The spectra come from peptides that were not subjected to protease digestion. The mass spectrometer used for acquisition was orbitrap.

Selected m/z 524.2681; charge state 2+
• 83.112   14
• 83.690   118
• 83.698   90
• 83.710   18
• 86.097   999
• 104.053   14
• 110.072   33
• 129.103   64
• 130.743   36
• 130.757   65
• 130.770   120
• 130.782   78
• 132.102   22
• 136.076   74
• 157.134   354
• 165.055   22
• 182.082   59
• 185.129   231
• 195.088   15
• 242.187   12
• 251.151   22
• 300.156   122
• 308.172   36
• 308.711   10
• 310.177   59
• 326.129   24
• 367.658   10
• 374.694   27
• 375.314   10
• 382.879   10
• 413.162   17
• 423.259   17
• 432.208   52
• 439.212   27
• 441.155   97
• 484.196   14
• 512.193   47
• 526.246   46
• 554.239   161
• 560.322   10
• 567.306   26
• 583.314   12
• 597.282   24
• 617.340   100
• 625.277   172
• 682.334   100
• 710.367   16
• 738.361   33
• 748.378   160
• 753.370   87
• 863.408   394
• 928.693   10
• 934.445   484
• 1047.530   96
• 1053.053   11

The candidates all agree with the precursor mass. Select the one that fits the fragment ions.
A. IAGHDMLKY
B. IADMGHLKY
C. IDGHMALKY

B = IADMGHLKY.

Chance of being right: 0.99
What each peak is:
- immonium L/I, 86.097
- immonium M, 104.053
- immonium H, 110.072
- immonium Y, 136.076
- a2, 157.134
- y1, 182.082
- b2, 185.129
- int. GH, 195.088
- int. LK, 242.187
- int. HL, 251.151
- b3, 300.156
- int. GHL, 308.172
- y2, 310.177
- int. MGH, 326.129
- y6++, 374.694
- y3, 423.259
- y7++, 432.208
- int. MGHL, 439.212
- int. DMGH, 441.155
- y4, 560.322
- a6, 597.282
- y5, 617.340
- b6, 625.277
- a7, 710.367
- b7, 738.361
- y6, 748.378
- y7, 863.408
- y8, 934.445
- prec, 1047.530